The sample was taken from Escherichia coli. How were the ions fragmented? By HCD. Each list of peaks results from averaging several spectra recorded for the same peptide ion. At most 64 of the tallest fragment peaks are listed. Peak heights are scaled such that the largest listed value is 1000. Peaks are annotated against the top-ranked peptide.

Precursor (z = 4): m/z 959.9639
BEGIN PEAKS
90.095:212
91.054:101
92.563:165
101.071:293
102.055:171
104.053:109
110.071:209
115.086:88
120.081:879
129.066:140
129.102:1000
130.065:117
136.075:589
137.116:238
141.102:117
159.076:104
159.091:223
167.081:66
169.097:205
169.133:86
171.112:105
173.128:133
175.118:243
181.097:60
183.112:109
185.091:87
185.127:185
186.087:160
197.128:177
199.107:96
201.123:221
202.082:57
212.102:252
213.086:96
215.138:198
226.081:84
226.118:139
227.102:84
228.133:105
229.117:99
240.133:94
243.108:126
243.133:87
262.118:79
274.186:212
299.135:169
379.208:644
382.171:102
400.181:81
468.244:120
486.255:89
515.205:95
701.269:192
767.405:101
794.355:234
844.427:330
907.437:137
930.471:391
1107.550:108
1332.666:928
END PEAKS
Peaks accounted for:
101.071: Q immonium
102.055: a1
120.081: F immonium
159.091: W immonium
175.118: y1
201.123: a2
229.117: b2
299.135: PNS internal
379.208: y3
400.181: PNST internal
468.244: b4-H2O
486.255: b4
767.405: b6-H2O
794.355: y6
907.437: y7
930.471: y16²⁺
1107.550: y9
1332.666: y11
Assignment: EVKEWLECSAGQFNQIDPNSTKPQSLINWDGFR (prob. 90%)
Elemental formula: C170H254N46O54S
Calculated monoisotopic mass: 3835.8264 Da
Bonds covered: 9 of 32
Protein's organism: Escherichia coli
Residues the ladder does not order: E1-V2, K3-E4, W5-D17, P18-K22, P23-Q24, S25-L26, N28-D30, G31-F32